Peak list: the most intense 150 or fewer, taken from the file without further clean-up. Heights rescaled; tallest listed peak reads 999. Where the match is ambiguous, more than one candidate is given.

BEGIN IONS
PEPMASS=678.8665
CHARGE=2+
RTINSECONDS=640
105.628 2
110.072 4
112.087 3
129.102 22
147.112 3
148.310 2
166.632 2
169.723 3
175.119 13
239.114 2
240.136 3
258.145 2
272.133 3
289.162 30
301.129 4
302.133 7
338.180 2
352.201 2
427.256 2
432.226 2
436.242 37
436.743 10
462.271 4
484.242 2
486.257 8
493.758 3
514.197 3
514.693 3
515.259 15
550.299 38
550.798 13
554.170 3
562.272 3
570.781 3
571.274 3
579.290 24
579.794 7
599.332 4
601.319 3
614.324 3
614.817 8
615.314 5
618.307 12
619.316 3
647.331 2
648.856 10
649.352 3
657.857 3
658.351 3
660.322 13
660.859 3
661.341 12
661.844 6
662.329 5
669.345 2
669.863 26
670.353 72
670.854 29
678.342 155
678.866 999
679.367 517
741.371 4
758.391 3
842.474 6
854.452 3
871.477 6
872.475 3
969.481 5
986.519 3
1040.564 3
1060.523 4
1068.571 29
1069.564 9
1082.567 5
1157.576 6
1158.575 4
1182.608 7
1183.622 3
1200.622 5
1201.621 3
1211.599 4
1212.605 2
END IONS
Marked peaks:
175.119  y1 +R
289.162  y2 +N
515.259  y4 +PE
758.391  y6 +SR
871.477  y7 +L
436.242  y7^2+
493.758  y8^2+ +D
550.299  y9^2+ +L
614.817  y10^2+ +E
258.145  b2 +KE
486.257  b4 +LD
842.474  b7 +LSR
1068.571  b9 +PE
1182.608  b10 +N
272.133  y2-NH3
741.371  y6-NH3
854.452  y7-NH3
969.481  y8-NH3
1082.567  y9-NH3
1211.599  y10-NH3
240.136  b2-H2O
669.345  b6-NH3
669.863  prec-H2O^2+
670.353  prec-NH3^2+
678.866  prec^2+
112.087  immonium R-NH3
436.743  y7^2+ isotope
550.798  y9^2+ isotope
615.314  y10^2+ isotope
670.854  prec-NH3^2+ isotope
679.367  prec^2+ isotope
872.475  y7 isotope
1212.605  y10-NH3 isotope
Ranked matches:
#1 KELDLSRPENR (0.99)
Theoretical neutral mass: 1355.7157 Da; Mass error: +2.0 ppm; From protein: Large ribosomal subunit protein uL1 (rpl1, Q6M0L0); Specificity: one end was not made by the enzyme

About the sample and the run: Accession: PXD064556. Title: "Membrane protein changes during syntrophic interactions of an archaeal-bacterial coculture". Species listed for the study: Nitratidesulfovibrio vulgaris str. Hildenborough and Methanococcus maripaludis S2. Recorded for this sample: treatment: monoculture; material: whole cells; medium: CCMA medium, anaerobic, 37 °C; time: stationary phase. Digestion of the proteins employed trypsin. Fragmentation by HCD; spectra measured on Orbitrap Exploris 480.